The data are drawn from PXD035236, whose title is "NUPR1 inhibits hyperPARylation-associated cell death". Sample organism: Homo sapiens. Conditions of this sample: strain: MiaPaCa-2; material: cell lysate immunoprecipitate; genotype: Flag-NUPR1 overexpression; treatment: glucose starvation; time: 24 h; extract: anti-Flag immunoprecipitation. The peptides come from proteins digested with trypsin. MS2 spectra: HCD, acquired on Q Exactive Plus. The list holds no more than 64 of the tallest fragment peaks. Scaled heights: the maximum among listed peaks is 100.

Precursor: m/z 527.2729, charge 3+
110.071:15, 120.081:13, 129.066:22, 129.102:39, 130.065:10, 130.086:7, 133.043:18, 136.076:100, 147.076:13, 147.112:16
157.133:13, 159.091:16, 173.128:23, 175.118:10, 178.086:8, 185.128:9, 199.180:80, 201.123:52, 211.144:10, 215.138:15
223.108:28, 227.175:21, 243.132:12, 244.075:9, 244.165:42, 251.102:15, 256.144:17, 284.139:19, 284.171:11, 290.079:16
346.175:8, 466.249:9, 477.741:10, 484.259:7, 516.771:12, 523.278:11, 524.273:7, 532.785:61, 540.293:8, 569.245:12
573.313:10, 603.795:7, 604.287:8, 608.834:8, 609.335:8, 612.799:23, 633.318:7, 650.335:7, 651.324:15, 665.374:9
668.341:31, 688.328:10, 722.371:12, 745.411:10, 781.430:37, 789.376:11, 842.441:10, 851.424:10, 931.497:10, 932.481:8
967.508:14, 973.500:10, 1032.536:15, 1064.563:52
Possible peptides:
1. LLEC(cam)PWLQQQHK (very strong)
Mods: carbamidomethylation on C4; Molecular formula: C71H110N20O19S; Calculated monoisotopic mass: 1578.7977 Da; Precursor mass error: -0.5 ppm; Explained intensity: 42%; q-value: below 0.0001; Protein: Inositol 1,4,5-trisphosphate-gated calcium channel ITPR3 (ITPR3, Q14573); Taxon: Homo sapiens; Measured neutral mass: 1578.797 Da
Peaks accounted for:
147.112: y1
284.171: y2
540.293: y4
668.341: y5
781.430: y6
967.508: y7
484.259: y7 2+
1064.563: y8
532.785: y8 2+
612.799: y9 2+
227.175: b2
129.102: y1-H2O
130.086: y1-NH3
651.324: y5-NH3
524.273: y8-NH3 2+
604.287: y9-NH3 2+
199.180: a2
110.071: imm. H
133.043: imm. C(cam)
159.091: imm. W